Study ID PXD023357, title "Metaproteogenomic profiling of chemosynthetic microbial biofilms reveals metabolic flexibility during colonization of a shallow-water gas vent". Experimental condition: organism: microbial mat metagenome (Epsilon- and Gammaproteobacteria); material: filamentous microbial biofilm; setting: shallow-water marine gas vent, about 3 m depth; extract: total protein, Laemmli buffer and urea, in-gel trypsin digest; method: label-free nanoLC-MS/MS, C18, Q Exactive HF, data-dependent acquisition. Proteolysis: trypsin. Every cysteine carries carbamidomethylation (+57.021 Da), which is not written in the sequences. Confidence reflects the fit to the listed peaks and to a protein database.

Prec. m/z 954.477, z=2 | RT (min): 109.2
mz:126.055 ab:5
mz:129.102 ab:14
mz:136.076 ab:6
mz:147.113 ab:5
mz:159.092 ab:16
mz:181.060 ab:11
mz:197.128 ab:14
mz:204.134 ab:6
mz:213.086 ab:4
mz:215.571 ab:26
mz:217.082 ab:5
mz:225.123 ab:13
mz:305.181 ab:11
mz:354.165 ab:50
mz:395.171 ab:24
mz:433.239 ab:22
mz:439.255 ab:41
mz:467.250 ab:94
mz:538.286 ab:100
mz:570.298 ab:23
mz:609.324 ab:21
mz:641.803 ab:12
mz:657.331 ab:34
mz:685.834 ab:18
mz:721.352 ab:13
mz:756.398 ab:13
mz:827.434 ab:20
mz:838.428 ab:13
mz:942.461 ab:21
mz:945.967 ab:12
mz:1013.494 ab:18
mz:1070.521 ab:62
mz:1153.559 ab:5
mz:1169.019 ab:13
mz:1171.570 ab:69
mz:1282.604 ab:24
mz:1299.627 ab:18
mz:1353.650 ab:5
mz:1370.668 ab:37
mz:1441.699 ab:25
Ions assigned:
147.113  y1
204.134  y2
305.181  y3
433.239  y5
570.298  y6
657.331  y7
756.398  y8
827.434  y9
942.461  y10
1013.494  y11
1070.521  y12
1171.570  y13
1299.627  y14
1370.668  y15
685.834  y15++
1441.699  y16
721.352  y16++
225.123  b2
354.165  b3
467.250  b4
538.286  b5
609.324  b6
838.428  b8
129.102  y1-H2O
1153.559  y13-H2O
1282.604  y14-NH3
641.803  y14-NH3++
197.128  a2
439.255  a4
945.967  p-NH3++
Putative IDs:
- (-17.03)-QIEIAAQTGADAVSHGATGK: 0.99
Mods: cyclisation to pyroglutamate on the N-terminus; Formula: C80H130N24O30; Intensity explained: 88%; Bonds covered: 17 of 19; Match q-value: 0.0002; Order not fixed by the main ion series: Q1-I2, G16-A17